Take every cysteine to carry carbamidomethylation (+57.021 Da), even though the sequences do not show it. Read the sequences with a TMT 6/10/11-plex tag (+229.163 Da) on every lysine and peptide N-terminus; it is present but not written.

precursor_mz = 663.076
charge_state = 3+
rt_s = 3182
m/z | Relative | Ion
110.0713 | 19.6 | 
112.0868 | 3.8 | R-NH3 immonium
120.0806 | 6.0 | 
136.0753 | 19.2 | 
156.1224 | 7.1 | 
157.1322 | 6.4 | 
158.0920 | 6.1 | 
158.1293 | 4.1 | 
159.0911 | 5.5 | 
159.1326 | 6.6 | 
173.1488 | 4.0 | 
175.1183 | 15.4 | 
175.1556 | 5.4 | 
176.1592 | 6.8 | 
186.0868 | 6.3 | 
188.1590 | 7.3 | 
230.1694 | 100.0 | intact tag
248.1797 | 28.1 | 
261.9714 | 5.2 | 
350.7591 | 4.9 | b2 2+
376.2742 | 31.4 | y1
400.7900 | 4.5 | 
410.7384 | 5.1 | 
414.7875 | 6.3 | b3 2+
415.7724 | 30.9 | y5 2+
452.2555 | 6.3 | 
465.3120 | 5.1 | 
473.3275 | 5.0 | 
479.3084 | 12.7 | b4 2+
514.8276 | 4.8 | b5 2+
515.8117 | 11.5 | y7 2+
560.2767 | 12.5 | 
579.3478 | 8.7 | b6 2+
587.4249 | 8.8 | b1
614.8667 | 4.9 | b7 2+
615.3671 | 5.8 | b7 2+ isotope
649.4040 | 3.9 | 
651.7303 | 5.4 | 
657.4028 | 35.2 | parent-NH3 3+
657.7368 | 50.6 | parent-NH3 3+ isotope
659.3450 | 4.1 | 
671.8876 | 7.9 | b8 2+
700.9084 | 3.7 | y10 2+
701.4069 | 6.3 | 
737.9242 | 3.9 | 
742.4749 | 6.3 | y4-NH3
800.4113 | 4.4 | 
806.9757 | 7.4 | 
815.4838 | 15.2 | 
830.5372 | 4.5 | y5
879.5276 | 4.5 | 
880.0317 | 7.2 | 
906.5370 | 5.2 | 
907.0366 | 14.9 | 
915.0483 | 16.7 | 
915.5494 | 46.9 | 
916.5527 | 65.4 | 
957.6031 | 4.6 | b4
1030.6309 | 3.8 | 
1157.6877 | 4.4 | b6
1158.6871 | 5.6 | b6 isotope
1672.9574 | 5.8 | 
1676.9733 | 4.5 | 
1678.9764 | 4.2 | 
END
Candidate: KLQEAEANLRK
Estimated confidence: very high, 99%
Mods: only the fixed ones
Explained intensity: 46%
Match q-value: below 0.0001
Observed mass: 1986.206 Da

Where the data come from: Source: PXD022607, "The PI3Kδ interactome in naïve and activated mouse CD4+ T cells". Source species: Mus musculus. Conditions of this sample: material: CD4+ T cell blasts; extract: streptavidin affinity purification; mixed: p110δ-AviTag vs control pull-down, unstimulated vs TCR-stimulated. Digestion was done with trypsin. Instrument used: Q Exactive Plus. Fragmentation used: HCD.